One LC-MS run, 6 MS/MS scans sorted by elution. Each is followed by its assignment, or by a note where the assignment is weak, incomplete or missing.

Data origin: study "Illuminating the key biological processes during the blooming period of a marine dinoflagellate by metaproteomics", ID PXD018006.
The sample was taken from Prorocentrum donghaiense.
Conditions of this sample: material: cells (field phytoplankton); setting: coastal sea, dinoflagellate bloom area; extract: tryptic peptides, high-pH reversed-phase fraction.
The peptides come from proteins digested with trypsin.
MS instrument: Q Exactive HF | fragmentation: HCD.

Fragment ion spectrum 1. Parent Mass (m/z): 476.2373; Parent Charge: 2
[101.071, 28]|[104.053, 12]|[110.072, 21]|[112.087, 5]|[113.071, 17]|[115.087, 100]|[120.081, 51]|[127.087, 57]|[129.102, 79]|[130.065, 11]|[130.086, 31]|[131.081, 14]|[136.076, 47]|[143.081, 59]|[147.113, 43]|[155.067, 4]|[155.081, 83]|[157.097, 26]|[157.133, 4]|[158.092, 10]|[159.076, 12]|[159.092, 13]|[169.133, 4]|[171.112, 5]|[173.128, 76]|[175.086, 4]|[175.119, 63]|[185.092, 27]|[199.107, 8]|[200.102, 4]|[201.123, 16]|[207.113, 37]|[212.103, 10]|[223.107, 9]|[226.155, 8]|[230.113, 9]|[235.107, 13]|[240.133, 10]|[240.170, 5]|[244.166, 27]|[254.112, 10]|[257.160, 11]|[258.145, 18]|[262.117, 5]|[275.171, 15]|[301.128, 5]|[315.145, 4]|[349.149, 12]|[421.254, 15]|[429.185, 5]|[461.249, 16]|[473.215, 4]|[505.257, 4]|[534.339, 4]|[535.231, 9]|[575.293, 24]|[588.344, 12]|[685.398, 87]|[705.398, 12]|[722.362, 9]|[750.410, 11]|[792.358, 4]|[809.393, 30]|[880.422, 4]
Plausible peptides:
  AASFNWQK, probability 0.99
Fragment matches:
[101.071, 28] <immonium Q>|[104.053, 12] <?>|[110.072, 21] <?>|[112.087, 5] <?>|[113.071, 17] <?>|[115.087, 100] <a2+>|[120.081, 51] <immonium F>|[127.087, 57] <?>|[129.102, 79] <y1-H2O+>|[130.065, 11] <?>|[130.086, 31] <y1-NH3+>|[131.081, 14] <?>|[136.076, 47] <?>|[143.081, 59] <b2+>|[147.113, 43] <y1+>|[155.067, 4] <?>|[155.081, 83] <?>|[157.097, 26] <?>|[157.133, 4] <?>|[158.092, 10] <?>|[159.076, 12] <?>|[159.092, 13] <immonium W>|[169.133, 4] <?>|[171.112, 5] <?>|[173.128, 76] <?>|[175.086, 4] <?>|[175.119, 63] <?>|[185.092, 27] <?>|[199.107, 8] <?>|[200.102, 4] <?>|[201.123, 16] <?>|[207.113, 37] <?>|[212.103, 10] <b3-H2O+>|[223.107, 9] <?>|[226.155, 8] <?>|[230.113, 9] <b3+>|[235.107, 13] <?>|[240.133, 10] <?>|[240.170, 5] <?>|[244.166, 27] <?>|[254.112, 10] <?>|[257.160, 11] <y2-H2O+>|[258.145, 18] <y2-NH3+>|[262.117, 5] <?>|[275.171, 15] <y2+>|[301.128, 5] <?>|[315.145, 4] <?>|[349.149, 12] <internal SFN>|[421.254, 15] <?>|[429.185, 5] <internal NWQ>|[461.249, 16] <y3+>|[473.215, 4] <b5-H2O+>|[505.257, 4] <?>|[534.339, 4] <?>|[535.231, 9] <internal SFNW>|[575.293, 24] <y4+>|[588.344, 12] <?>|[685.398, 87] <?>|[705.398, 12] <?>|[722.362, 9] <y5+>|[750.410, 11] <?>|[792.358, 4] <y6-NH3+>|[809.393, 30] <y6+>|[880.422, 4] <y7+>

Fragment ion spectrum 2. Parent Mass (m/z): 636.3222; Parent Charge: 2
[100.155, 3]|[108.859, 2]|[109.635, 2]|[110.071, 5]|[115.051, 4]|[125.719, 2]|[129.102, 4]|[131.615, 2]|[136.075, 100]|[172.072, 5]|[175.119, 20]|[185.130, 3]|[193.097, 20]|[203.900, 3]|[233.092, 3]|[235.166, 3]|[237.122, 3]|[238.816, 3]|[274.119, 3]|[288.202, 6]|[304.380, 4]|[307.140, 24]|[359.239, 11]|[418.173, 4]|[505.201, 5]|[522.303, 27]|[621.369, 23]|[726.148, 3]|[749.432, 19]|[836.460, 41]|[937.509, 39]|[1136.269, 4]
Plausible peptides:
  GGGYTSQVYALR, probability 0.75
Fragment matches:
[100.155, 3] <?>|[108.859, 2] <?>|[109.635, 2] <?>|[110.071, 5] <?>|[115.051, 4] <b2+>|[125.719, 2] <?>|[129.102, 4] <?>|[131.615, 2] <?>|[136.075, 100] <immonium Y>|[172.072, 5] <b3+>|[175.119, 20] <y1+>|[185.130, 3] <internal AL>|[193.097, 20] <?>|[203.900, 3] <?>|[233.092, 3] <?>|[235.166, 3] <?>|[237.122, 3] <?>|[238.816, 3] <?>|[274.119, 3] <?>|[288.202, 6] <y2+>|[304.380, 4] <?>|[307.140, 24] <?>|[359.239, 11] <y3+>|[418.173, 4] <b5-H2O+>|[505.201, 5] <b6-H2O+>|[522.303, 27] <y4+>|[621.369, 23] <y5+>|[726.148, 3] <?>|[749.432, 19] <y6+>|[836.460, 41] <y7+>|[937.509, 39] <y8+>|[1136.269, 4] <?>

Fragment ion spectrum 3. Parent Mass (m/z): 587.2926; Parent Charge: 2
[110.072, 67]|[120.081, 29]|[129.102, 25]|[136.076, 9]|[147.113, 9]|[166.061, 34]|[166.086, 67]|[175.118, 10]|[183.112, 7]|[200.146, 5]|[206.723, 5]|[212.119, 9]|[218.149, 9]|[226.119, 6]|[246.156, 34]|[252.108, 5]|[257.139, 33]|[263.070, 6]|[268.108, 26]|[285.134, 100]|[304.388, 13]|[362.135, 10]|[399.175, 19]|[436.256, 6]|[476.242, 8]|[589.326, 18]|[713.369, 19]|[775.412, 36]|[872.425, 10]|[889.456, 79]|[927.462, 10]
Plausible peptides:
  FHNWLSE(+14.02)AR, probability 0.85
Fragment matches:
[110.072, 67] <immonium H>|[120.081, 29] <immonium F>|[129.102, 25] <?>|[136.076, 9] <?>|[147.113, 9] <?>|[166.061, 34] <?>|[166.086, 67] <?>|[175.118, 10] <y1+>|[183.112, 7] <?>|[200.146, 5] <?>|[206.723, 5] <?>|[212.119, 9] <?>|[218.149, 9] <?>|[226.119, 6] <?>|[246.156, 34] <y2+>|[252.108, 5] <internal HN>|[257.139, 33] <a2+>|[263.070, 6] <?>|[268.108, 26] <?>|[285.134, 100] <b2+>|[304.388, 13] <?>|[362.135, 10] <?>|[399.175, 19] <b3+>|[436.256, 6] <?>|[476.242, 8] <y4+>|[589.326, 18] <y5+>|[713.369, 19] <?>|[775.412, 36] <y6+>|[872.425, 10] <y7-NH3+>|[889.456, 79] <y7+>|[927.462, 10] <?>

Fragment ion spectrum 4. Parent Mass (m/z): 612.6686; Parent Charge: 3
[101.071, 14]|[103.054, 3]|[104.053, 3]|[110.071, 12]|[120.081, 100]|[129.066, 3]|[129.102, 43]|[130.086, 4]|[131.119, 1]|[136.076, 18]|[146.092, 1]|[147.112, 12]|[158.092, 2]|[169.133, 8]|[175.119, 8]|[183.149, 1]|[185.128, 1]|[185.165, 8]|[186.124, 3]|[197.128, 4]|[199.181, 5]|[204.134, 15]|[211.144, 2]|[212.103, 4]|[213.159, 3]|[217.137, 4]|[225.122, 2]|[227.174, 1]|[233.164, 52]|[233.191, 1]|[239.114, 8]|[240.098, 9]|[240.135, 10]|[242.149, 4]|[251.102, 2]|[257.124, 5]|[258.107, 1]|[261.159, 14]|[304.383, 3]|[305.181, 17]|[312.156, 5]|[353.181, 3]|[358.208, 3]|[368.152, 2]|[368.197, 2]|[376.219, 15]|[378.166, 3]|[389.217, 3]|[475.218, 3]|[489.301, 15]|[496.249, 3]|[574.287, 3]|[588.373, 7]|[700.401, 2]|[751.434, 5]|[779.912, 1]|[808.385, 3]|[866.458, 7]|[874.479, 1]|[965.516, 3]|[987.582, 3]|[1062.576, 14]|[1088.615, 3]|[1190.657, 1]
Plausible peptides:
  FLQQEKPVDYVLATGK, probability 0.99
Fragment matches:
[101.071, 14] <immonium Q>|[103.054, 3] <?>|[104.053, 3] <?>|[110.071, 12] <?>|[120.081, 100] <immonium F>|[129.066, 3] <?>|[129.102, 43] <y1-H2O+>|[130.086, 4] <y1-NH3+>|[131.119, 1] <?>|[136.076, 18] <immonium Y>|[146.092, 1] <?>|[147.112, 12] <y1+>|[158.092, 2] <?>|[169.133, 8] <internal PV-CO>|[175.119, 8] <?>|[183.149, 1] <?>|[185.128, 1] <internal LA>|[185.165, 8] <internal VL-CO>|[186.124, 3] <y2-H2O+>|[197.128, 4] <internal PV>|[199.181, 5] <?>|[204.134, 15] <y2+>|[211.144, 2] <?>|[212.103, 4] <?>|[213.159, 3] <internal VL>|[217.137, 4] <?>|[225.122, 2] <?>|[227.174, 1] <?>|[233.164, 52] <a2+>|[233.191, 1] <?>|[239.114, 8] <?>|[240.098, 9] <internal QE-H2O>|[240.135, 10] <?>|[242.149, 4] <internal LQ>|[251.102, 2] <?>|[257.124, 5] <internal QQ>|[258.107, 1] <internal QE>|[261.159, 14] <b2+>|[304.383, 3] <?>|[305.181, 17] <y3+>|[312.156, 5] <internal PVD>|[353.181, 3] <?>|[358.208, 3] <y4-H2O+>|[368.152, 2] <?>|[368.197, 2] <?>|[376.219, 15] <y4+>|[378.166, 3] <internal VDY>|[389.217, 3] <b3+>|[475.218, 3] <internal PVDY>|[489.301, 15] <y5+>|[496.249, 3] <?>|[574.287, 3] <internal PVDYV>|[588.373, 7] <y6+>|[700.401, 2] <?>|[751.434, 5] <y7+>|[779.912, 1] <y14-NH3++>|[808.385, 3] <?>|[866.458, 7] <y8+>|[874.479, 1] <?>|[965.516, 3] <?>|[987.582, 3] <?>|[1062.576, 14] <y10+>|[1088.615, 3] <?>|[1190.657, 1] <?>

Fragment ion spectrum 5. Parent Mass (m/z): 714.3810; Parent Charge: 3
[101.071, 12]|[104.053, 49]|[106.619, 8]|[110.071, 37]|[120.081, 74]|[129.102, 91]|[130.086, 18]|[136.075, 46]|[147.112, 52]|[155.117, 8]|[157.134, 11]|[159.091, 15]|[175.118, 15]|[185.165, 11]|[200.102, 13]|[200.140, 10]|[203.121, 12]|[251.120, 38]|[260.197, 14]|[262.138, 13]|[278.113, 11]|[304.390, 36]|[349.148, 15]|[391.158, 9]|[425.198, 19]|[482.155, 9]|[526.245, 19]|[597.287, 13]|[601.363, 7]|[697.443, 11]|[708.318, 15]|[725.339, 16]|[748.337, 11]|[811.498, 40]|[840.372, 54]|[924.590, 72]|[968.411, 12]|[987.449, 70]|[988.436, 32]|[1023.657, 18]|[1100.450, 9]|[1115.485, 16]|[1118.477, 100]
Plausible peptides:
  VK(+14.02)E(+14.02)KLANLVMFDQATYDK, probability 0.30
  VKE(+14.02)K(+14.02)LANLVMFDQATYDK, probability 0.30
  VK(+14.02)EK(+14.02)LANLVMFDQATYDK, probability 0.20
Fragment matches (first sequence):
[101.071, 12] <immonium Q>|[104.053, 49] <immonium M>|[106.619, 8] <?>|[110.071, 37] <?>|[120.081, 74] <immonium F>|[129.102, 91] <y1-H2O+>|[130.086, 18] <y1-NH3+>|[136.075, 46] <immonium Y>|[147.112, 52] <y1+>|[155.117, 8] <?>|[157.134, 11] <?>|[159.091, 15] <?>|[175.118, 15] <?>|[185.165, 11] <?>|[200.102, 13] <internal QA>|[200.140, 10] <?>|[203.121, 12] <?>|[251.120, 38] <?>|[260.197, 14] <?>|[262.138, 13] <y2+>|[278.113, 11] <?>|[304.390, 36] <?>|[349.148, 15] <?>|[391.158, 9] <internal FDQ>|[425.198, 19] <y3+>|[482.155, 9] <?>|[526.245, 19] <y4+>|[597.287, 13] <y5+>|[601.363, 7] <?>|[697.443, 11] <?>|[708.318, 15] <y6-NH3+>|[725.339, 16] <y6+>|[748.337, 11] <?>|[811.498, 40] <b7+>|[840.372, 54] <y7+>|[924.590, 72] <b8+>|[968.411, 12] <?>|[987.449, 70] <y8+>|[988.436, 32] <?>|[1023.657, 18] <b9+>|[1100.450, 9] <y9-H2O+>|[1115.485, 16] <?>|[1118.477, 100] <y9+>

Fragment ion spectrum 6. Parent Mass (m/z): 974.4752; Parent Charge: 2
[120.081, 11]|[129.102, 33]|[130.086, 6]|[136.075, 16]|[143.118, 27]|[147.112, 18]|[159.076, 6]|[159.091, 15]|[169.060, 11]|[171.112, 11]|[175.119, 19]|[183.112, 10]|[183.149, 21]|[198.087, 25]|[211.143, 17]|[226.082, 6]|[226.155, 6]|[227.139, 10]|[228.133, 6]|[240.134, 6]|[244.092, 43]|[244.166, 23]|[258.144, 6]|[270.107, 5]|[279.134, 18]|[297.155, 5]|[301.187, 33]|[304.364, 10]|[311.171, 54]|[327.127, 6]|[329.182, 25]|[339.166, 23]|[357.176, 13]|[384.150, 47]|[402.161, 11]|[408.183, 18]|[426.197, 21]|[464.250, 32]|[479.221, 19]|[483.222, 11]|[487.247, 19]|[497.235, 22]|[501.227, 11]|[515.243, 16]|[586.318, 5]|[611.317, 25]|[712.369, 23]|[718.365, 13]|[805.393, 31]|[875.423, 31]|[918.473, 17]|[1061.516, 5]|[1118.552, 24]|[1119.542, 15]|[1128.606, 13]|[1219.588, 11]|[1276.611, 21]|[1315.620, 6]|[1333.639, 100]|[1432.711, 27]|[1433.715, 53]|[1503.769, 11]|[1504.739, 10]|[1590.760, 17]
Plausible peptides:
  EGGISAVGGTGSVYTFYGPK selected as M+1, probability 0.99
Fragment matches:
[120.081, 11] <immonium F>|[129.102, 33] <y1-H2O+>|[130.086, 6] <y1-NH3+>|[136.075, 16] <immonium Y>|[143.118, 27] <internal GI-CO>|[147.112, 18] <y1+>|[159.076, 6] <a2+>|[159.091, 15] <?>|[169.060, 11] <b2-H2O+>|[171.112, 11] <internal GI>|[175.119, 19] <?>|[183.112, 10] <?>|[183.149, 21] <?>|[198.087, 25] <?>|[211.143, 17] <?>|[226.082, 6] <b3-H2O+>|[226.155, 6] <y2-H2O+>|[227.139, 10] <y2-NH3+>|[228.133, 6] <internal GGI>|[240.134, 6] <internal GIS-H2O>|[244.092, 43] <b3+>|[244.166, 23] <y2+>|[258.144, 6] <internal GIS>|[270.107, 5] <?>|[279.134, 18] <?>|[297.155, 5] <?>|[301.187, 33] <y3+>|[304.364, 10] <?>|[311.171, 54] <?>|[327.127, 6] <?>|[329.182, 25] <a4+>|[339.166, 23] <b4-H2O+>|[357.176, 13] <b4+>|[384.150, 47] <?>|[402.161, 11] <?>|[408.183, 18] <?>|[426.197, 21] <b5-H2O+>|[464.250, 32] <y4+>|[479.221, 19] <?>|[483.222, 11] <?>|[487.247, 19] <a6+>|[497.235, 22] <b6-H2O+>|[501.227, 11] <?>|[515.243, 16] <b6+>|[586.318, 5] <?>|[611.317, 25] <y5+>|[712.369, 23] <y6+>|[718.365, 13] <?>|[805.393, 31] <?>|[875.423, 31] <y7+>|[918.473, 17] <?>|[1061.516, 5] <y9+>|[1118.552, 24] <y10+>|[1119.542, 15] <?>|[1128.606, 13] <?>|[1219.588, 11] <y11+>|[1276.611, 21] <y12+>|[1315.620, 6] <y13-H2O+>|[1333.639, 100] <y13+>|[1432.711, 27] <y14+>|[1433.715, 53] <y14+ M+1>|[1503.769, 11] <y15+>|[1504.739, 10] <?>|[1590.760, 17] <y16+>